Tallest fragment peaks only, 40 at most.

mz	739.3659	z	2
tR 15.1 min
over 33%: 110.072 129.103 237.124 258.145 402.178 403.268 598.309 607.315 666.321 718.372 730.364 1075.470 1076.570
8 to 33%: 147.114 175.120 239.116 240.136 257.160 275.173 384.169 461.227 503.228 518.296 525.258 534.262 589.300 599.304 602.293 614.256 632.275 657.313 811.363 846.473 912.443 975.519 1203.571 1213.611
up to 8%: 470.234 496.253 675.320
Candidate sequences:
* TYHTEKAEDKQK (strong)
Modifications: none
Elemental formula: C63H100N18O23
Monoisotopic mass: 1476.7209 Da
Error: -2.5 ppm
Backbone bonds with an ion: 9 of 11
Measured neutral mass: 1476.717 Da
Order not shown by the fragments: T1-Y2, A7-E8
Peak identities:
- Imm-H, 110.072
- y1-H2O, 129.103
- y1, 147.114
- a2, 237.124
- internal HT, 239.116
- y2-H2O, 257.160
- y2-NH3, 258.145
- y2, 275.173
- b3-H2O, 384.169
- b3, 402.178
- y3, 403.268
- internal HTEK, 496.253
- b4, 503.228
- y4, 518.296
- y10-H2O 2+, 598.309
- b10 2+, 602.293
- y10 2+, 607.315
- b5-H2O, 614.256
- b5, 632.275
- b11-H2O 2+, 657.313
- b11 2+, 666.321
- y6, 718.372
- parent-H2O 2+, 730.364
- y7, 846.473
- y8, 975.519
- b9, 1075.470
- y9, 1076.570
- b10, 1203.571
- y10, 1213.611

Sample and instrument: The origin of the sample is Homo sapiens. The sample: material: cell line; strain: IOSE397. Digestion of the proteins employed trypsin. The technique used to fragment the peptides was HCD.